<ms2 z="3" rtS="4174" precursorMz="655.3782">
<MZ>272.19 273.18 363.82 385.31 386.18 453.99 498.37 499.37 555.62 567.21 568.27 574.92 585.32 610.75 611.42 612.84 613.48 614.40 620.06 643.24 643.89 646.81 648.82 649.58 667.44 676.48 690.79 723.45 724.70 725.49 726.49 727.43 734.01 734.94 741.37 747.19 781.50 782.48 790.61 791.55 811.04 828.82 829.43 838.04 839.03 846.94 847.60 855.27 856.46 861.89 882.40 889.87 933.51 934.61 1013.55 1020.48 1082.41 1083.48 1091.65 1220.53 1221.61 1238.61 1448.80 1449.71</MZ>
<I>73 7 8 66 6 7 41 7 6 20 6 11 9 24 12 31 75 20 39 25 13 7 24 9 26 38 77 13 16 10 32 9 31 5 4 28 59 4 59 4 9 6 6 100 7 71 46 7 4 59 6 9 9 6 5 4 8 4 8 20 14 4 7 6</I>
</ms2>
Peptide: EITQIRPLSAEIDLIPR
Match confidence: 0.99
Chemical formula: C87H150N24O27
Calculated monoisotopic mass: 1963.1102 Da
Bond coverage: 11 of 16
From protein: Polyribonucleotide nucleotidyltransferase (pnp, A0A1M6CEG3)
Taxon: Butyrivibrio fibrisolvens
Observed mass: 1963.113 Da
Residues whose order the peaks leave open: E1-I2, P7-L8, S9-E11, P16-R17
Fragment annotation: b15-H2O^2 838.04; y12^2 690.79; y5 613.48; y2 272.19; b15^2 846.94; y3 385.31; y15^2 861.89; b14-H2O^2 781.50; b14^2 790.61; y4 498.37; b11^2 620.06; b12^2 676.48; y6 726.49; y11^2 612.84; b13^2 734.01; y13^2 747.19; b12-H2O^2 667.44; y5 13C 614.40; b6-H2O 723.45; y15^3 574.92; y6 13C 727.43; y14^2 811.04; b5 585.32; b8-H2O 933.51; b10-H2O 1091.65; y6^2 363.82; y4 13C 499.37; b13-H2O 1448.80; b13-H2O 13C 1449.71; y3 13C 386.18; y9 1013.55; b6 741.37; b11 1238.61

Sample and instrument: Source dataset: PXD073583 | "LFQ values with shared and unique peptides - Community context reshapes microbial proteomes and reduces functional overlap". Recorded for this sample: medium: YCFA medium. The proteins were cleaved with trypsin. Fragmentation method: CID. Fragment m/z values are accurate only to about 0.5.